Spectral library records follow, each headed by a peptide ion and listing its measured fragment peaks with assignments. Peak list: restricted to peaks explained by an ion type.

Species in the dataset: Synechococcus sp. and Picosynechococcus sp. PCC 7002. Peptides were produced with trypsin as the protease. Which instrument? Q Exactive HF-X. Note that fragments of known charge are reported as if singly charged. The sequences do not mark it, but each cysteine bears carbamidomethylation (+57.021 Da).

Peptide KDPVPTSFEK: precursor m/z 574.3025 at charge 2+
213.087 <50> (int(DP))
226.118 <273> (b2-H2O)
227.102 <107> (b2-NH3)
244.129 <272> (b2)
258.145 <71> (y2-H2O)
405.211 <63> (y3-H2O)
440.253 <51> (b4)
510.255 <101> (y4)
562.251 <106> (int(PTSFE))
690.343 <70> (y6-H2O)
708.354 <999> (y6)
807.421 <45> (y7)
904.472 <589> (y8)
1019.500 <78> (y9)
Assignment confidence: near certain, 99%

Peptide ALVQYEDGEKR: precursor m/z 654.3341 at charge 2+
228.134 <304> (int(VQ))
303.212 <240> (y2)
489.281 <223> (y4)
604.302 <159> (y5)
733.348 <282> (y6)
896.405 <999> (y7)
1006.444 <356> (y8-H2O)
1024.464 <423> (y8)
1123.539 <270> (y9)
Assignment confidence: near certain, 99%

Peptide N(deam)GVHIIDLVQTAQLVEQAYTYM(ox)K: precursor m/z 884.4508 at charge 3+
200.103 <101> (int(AQ))
212.103 <249> (int(QT-H2O))
214.156 <60> (int(QL-CO))
228.134 <65> (int(VQ))
229.118 <76> (int(ID))
230.114 <61> (int(QT))
230.148 <69> (y2-CH4SO)
242.150 <61> (int(QL))
294.147 <220> (y2)
301.150 <125> (int(QTA))
393.209 <85> (y3-CH4SO)
409.181 <150> (b4)
429.210 <63> (int(QTAQ))
457.210 <232> (y3)
494.263 <197> (y4-CH4SO)
522.266 <237> (b5)
558.257 <381> (y4)
635.350 <209> (b6)
657.320 <154> (y5-CH4SO)
721.320 <298> (y5)
728.360 <137> (y6-CH4SO)
750.377 <334> (b7)
792.354 <193> (y6)
856.418 <104> (y7-CH4SO)
863.460 <779> (b8)
920.416 <194> (y7)
962.529 <999> (b9)
985.463 <276> (y8-CH4SO)
1031.446 <55> (y8-H2O)
1049.458 <455> (y8)
1084.531 <304> (y9-CH4SO)
1090.588 <386> (b10)
1148.524 <500> (y9)
1173.622 <405> (b11-H2O)
1191.641 <147> (b11)
1197.613 <152> (y10-CH4SO)
1244.664 <354> (b12-H2O)
1245.642 <61> (b12-NH3)
1261.618 <121> (y10)
1268.664 <57> (y22^2)
1372.649 <108> (y11-NH3)
1372.719 <99> (b13-H2O)
1389.669 <76> (y11)
1390.732 <70> (b13)
1503.812 <206> (b14)
Assignment confidence: near certain, 98%